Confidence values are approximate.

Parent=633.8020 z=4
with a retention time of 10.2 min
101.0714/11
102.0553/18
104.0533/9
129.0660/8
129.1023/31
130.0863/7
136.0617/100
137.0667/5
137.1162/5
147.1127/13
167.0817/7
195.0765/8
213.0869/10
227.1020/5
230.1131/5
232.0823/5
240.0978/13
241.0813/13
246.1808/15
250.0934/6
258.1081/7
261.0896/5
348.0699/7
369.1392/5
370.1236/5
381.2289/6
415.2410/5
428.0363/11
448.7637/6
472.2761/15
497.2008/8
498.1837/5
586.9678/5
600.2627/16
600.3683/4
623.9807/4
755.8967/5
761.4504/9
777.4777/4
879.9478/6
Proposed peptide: QEEQMETEQQNKDEGKKPEVK
Chance of being right: 90%
PTMs: none | Elemental formula: C103H170N30O42S | Monoisotopic mass: 2531.1810 Da | Bond coverage: 5 of 20 | Protein: PC4 and SFRS1-interacting protein (PSIP1, O75475) | Location: 318-338 | Taxon: Homo sapiens | Residues the ladder does not order: Q1-E2, E3-K16, P18-E19
Assigned peaks:
a1 101.0714
immonium E 102.0553
immonium M 104.0533
y1-H2O 129.1023
y1-NH3 130.0863
y1 147.1127
a2 230.1131
b2-H2O 240.0978
b2-NH3 241.0813
y2 246.1808
b2 258.1081
b3-H2O 369.1392
b3-NH3 370.1236
y8-H2O^2 448.7637
y4 472.2761
b4-H2O 497.2008
b4-NH3 498.1837
y5 600.3683
y13-NH3^2 755.8967

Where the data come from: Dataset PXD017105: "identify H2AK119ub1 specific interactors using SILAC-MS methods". Sampled organism(s): Homo sapiens. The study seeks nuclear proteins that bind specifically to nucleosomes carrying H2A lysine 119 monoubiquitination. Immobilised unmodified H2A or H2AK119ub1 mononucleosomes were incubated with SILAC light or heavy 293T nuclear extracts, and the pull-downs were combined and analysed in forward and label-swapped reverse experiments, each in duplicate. Sample conditions: strain: HEK293T; material: nuclear extract pull-down; extract: mononucleosome pull-down, in-gel digest; bait: H2AK119ub1 mononucleosome and unmodified H2A mononucleosome mixed. Digestion was done with trypsin. Recorded with HCD fragmentation (instrument: Q Exactive).